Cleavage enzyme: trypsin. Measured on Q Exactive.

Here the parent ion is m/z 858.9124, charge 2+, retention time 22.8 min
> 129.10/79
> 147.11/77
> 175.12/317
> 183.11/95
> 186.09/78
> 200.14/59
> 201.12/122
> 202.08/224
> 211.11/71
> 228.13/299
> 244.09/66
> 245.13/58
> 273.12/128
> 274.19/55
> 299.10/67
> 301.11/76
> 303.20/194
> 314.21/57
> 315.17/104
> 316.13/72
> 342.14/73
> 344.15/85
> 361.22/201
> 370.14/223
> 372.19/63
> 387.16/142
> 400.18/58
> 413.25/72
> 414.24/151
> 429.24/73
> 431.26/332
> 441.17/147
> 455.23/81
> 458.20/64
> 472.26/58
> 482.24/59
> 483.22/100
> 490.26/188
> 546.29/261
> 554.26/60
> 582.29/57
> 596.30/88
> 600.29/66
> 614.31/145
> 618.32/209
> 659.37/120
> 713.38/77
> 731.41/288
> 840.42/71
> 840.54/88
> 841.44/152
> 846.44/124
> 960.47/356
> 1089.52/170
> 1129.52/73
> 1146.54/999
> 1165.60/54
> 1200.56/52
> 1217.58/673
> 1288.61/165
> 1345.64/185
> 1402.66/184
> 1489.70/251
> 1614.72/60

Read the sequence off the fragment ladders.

Precursor at m/z 858.9124 and 2+, hence neutral mass 1715.810 Da.

y ions, from the C-terminus, starting at water plus a proton (19.018):
y1 175.12: +156.10 = R
y2 274.19: +99.07 = V
y3 361.22: +87.03 = S
y4 490.26: +129.04 = E
y5 618.32: +128.06 = Q
y6 731.41: +113.09 = L/I
y7 846.44: +115.03 = D
y8 960.47: +114.03 = N
y9 1089.52: +129.05 = E
y10 1146.54: +57.02 = G
y11 1217.58: +71.04 = A
y12 1288.61: +71.03 = A
y13 1345.64: +57.03 = G
y14 1402.66: +57.02 = G
y15 1489.70: +87.04 = S
Last y ion to whole peptide (MH+): 227.12 = a gap that fits L/I + N, or Q + V (order open)

b series from the N-terminal end, starting value H+ (1.007):
b2 228.13: +227.12 = a gap that fits A + R, or L/I + N, or Q + V (order open)
b3 315.17: +87.04 = S
b4 372.19: +57.02 = G

These singly charged ions give only part of the sequence: <227.12>SGGAAGENDLQESVR. L is written for L/I.

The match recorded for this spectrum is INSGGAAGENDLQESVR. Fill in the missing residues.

Gap 227.12 -> IN (227.127)
Calculated mass 1715.807 Da; observed 1715.810 Da.

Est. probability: 0.99
Fragment assignments:
175.12  y1
274.19  y2
361.22  y3
490.26  y4
618.32  y5
731.41  y6
846.44  y7
960.47  y8
1089.52  y9
1146.54  y10
1217.58  y11
1288.61  y12
1345.64  y13
1402.66  y14
1489.70  y15
228.13  b2
315.17  b3
372.19  b4
472.26  y4-H2O
1129.52  y10-NH3
1200.56  y11-NH3
600.29  y11-H2O(2+)
211.11  b2-NH3
482.24  b6-H2O
483.22  b6-NH3
554.26  b7-NH3
200.14  a2
186.09  int. GGA
202.08  int. NS
244.09  int. EN
273.12  int. SGGA
301.11  int. GEN
316.13  int. NSGG